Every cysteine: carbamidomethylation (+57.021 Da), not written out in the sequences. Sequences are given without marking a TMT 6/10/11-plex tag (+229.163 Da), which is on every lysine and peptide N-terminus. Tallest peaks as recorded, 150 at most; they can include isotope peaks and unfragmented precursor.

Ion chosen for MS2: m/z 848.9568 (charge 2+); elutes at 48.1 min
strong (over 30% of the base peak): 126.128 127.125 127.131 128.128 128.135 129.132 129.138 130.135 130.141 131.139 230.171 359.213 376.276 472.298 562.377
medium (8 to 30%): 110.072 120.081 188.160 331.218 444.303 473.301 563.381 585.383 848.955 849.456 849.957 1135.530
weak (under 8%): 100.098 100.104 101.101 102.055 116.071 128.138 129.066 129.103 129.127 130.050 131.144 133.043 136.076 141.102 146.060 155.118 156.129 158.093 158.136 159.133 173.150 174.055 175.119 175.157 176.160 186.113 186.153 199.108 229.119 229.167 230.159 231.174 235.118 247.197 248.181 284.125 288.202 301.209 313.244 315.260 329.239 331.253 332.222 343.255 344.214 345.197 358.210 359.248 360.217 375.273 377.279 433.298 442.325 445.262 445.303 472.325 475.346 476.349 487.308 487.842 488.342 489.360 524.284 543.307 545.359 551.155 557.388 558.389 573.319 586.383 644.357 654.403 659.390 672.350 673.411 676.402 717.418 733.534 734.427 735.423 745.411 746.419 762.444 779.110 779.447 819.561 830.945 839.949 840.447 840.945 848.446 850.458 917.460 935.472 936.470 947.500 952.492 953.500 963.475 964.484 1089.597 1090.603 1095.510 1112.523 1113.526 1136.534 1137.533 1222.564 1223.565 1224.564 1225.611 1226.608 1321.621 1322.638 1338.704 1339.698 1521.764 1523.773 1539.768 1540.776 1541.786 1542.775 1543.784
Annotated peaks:
376.276 y(1) +K
475.346 y(2) +V
562.377 y(3) +S
734.427 y(5) +GD
952.492 y(6) +W(+31.99)
1112.523 y(7) +C
1225.611 y(8) +I
1338.704 y(9) +L
359.213 b(1) +E
472.298 b(2) +L
585.383 b(3) +I
745.411 b(4) +C
963.475 b(5) +W(+31.99)
1135.530 b(7) +GD
1222.564 b(8) +S
1321.621 b(9) +V
359.248 y(1)-NH3
659.390 y(4)-H2O
935.472 y(6)-NH3
1095.510 y(7)-NH3
331.218 a(1)
444.303 a(2)
557.388 a(3)
717.418 a(4)
839.949 precursor-H2O++
848.955 precursor++
551.155 internal CW(+31.99)GD
102.055 immonium E
133.043 immonium C(cam)
230.171 cleaved tag
126.128 reporter ion
127.125 reporter ion
127.131 reporter ion
128.128 reporter ion
128.135 reporter ion
128.138 reporter ion
129.127 reporter ion
129.132 reporter ion
129.138 reporter ion
130.135 reporter ion
130.141 reporter ion
131.139 reporter ion
131.144 reporter ion
231.174 cleaved tag 13C
332.222 a(1) 13C
360.217 b(1) 13C
377.279 y(1) 13C
445.303 a(2) 13C
473.301 b(2) 13C
476.349 y(2) 13C
558.389 a(3) 13C
563.381 y(3) 13C
586.383 b(3) 13C
746.419 b(4) 13C
840.447 precursor-H2O++ 13C
840.945 precursor-H2O++ 13C2
849.456 precursor++ 13C
849.957 precursor++ 13C2
850.458 precursor++ 13C3
936.470 y(6)-NH3 13C
953.500 y(6) 13C
964.484 b(5) 13C
1113.526 y(7) 13C
1136.534 b(7) 13C
1137.533 b(7) 13C2
1223.565 b(8) 13C
1224.564 b(8) 13C2
1226.608 y(8) 13C
1339.698 y(9) 13C
Peptide call: ELICW(+31.99)GDSVK
Confidence: fairly high, 90%
Modifications: dioxidation on W5
Formula: C69[13C]8H123N15[15N]2O23S
Calculated mass: 1695.8908 Da
Mass error: +4.9 ppm
Explained intensity: 84%
Cleavages seen: 8 of 9
Source protein: Glycogen debranching enzyme (Agl, F8VPN4)
Protein positions: 483-492
Organism: Mus musculus

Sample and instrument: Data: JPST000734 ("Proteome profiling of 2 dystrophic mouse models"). The sample was prepared from Mus musculus. Conditions of this sample: strain: C57BL/6 background; material: tibialis anterior muscle; health: mixed: healthy and Duchenne muscular dystrophy models; multiplexed genotypes: wild type, mdx, mdx52 (3 mice each); fraction: IEF fraction 36. Proteolysis: trypsin. Instrument: Q Exactive, HCD.